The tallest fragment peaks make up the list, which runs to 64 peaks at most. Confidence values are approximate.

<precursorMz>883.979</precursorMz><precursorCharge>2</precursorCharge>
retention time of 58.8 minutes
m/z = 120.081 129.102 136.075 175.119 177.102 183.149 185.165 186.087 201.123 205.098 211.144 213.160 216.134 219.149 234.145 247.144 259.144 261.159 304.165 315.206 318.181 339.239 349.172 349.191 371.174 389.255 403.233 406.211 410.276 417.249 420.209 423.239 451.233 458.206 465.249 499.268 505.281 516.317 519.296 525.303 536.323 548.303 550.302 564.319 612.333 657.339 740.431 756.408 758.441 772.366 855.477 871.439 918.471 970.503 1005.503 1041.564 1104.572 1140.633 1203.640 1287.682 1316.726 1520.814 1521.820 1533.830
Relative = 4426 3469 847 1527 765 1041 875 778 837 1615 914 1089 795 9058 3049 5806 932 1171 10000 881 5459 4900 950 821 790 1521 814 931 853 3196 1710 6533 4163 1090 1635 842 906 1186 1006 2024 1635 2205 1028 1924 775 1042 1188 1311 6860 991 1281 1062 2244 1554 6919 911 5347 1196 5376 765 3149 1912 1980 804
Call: FVGFIVVSC(+57.02)PLKADSK
Certainty: firm
Mods: carbamidomethylation on C9
Molecular formula: C82H131N19O22S
Monoisotopic mass: 1765.9437 Da
Source protein: Endoplasmic reticulum transmembrane helix translocase (ATP13A1, Q9HD20)
Organism: Homo sapiens
Order taken from the database: F1-V2, P10-L11, S15-K16
What each peak is:
120.081: imm(F)
129.102: y1-H2O
177.102: int(GF-CO)
183.149: int(PL-CO)
185.165: int(IV-CO)
205.098: int(GF)
211.144: int(PL)
213.160: int(IV)
216.134: y2-H2O
219.149: a2
234.145: y2
247.144: b2
261.159: int(FI)
304.165: b3
318.181: int(GFI)
339.239: int(PLK)
349.172: y3
371.174: int(C(+57.02)PL)
410.276: int(PLKA)
417.249: int(VGFI)
420.209: y4
423.239: a4
451.233: b4
458.206: int(SC(+57.02)PL)
499.268: int(C(+57.02)PLK)
525.303: int(PLKAD)
536.323: a5
548.303: y5
564.319: b5
612.333: int(PLKADS)
740.431: y7-H2O
758.441: y7
918.471: y8
1005.503: y9
1104.572: y10
1203.640: y11
1316.726: y12
1520.814: y14
1521.820: y14 isotope

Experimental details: The specimen is from Homo sapiens. Sample details: clinical group: histologically normal; time: fetal; material: ovary; extract: basic reversed-phase peptide fractionation; method: basic reversed-phase fractionation, LTQ Orbitrap Elite; fraction: 04. Proteins were digested with trypsin. Fragmented using HCD.